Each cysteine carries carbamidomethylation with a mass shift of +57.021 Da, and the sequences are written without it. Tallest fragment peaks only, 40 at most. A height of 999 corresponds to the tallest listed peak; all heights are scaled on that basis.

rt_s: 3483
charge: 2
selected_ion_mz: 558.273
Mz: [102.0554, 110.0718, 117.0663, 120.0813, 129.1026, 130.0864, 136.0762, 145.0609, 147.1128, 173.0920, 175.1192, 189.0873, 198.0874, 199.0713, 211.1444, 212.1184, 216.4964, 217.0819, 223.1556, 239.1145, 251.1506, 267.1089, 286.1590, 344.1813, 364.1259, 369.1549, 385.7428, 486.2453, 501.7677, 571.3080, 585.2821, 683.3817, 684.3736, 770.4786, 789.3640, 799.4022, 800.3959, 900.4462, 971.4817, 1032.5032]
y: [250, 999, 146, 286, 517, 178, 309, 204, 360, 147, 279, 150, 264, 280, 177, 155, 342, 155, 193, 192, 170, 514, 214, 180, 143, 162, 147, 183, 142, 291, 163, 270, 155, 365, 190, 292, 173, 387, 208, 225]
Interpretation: GSATDDFFKK
Conf.: 0.99
Elemental formula: C50H74N12O17 | Explained intensity: 31% | Bonds covered: 5 of 9 | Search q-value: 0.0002 | Source protein: Epidermal growth factor receptor substrate 15-like 1 (EPS15L1, Q9UBC2) | Location: 671-680 | Neutral mass: 1114.531 Da | Residues whose order the peaks leave open: G1-S2, D6-K9
Assigned peaks:
117.0663: a2
120.0813: imm(F)
129.1026: y1-H2O
130.0864: y1-NH3
145.0609: b2
147.1128: y1
198.0874: b3-H2O
486.2453: y8^2
684.3736: y5
799.4022: y6
900.4462: y7
971.4817: y8

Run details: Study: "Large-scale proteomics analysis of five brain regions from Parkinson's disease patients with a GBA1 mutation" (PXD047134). This one is from Homo sapiens. The sample: material: brain tissue; clinical group: idiopathic Parkinson's disease. Enzyme: trypsin. Tandem mass spectra were obtained on Q Exactive HF by means of HCD fragmentation.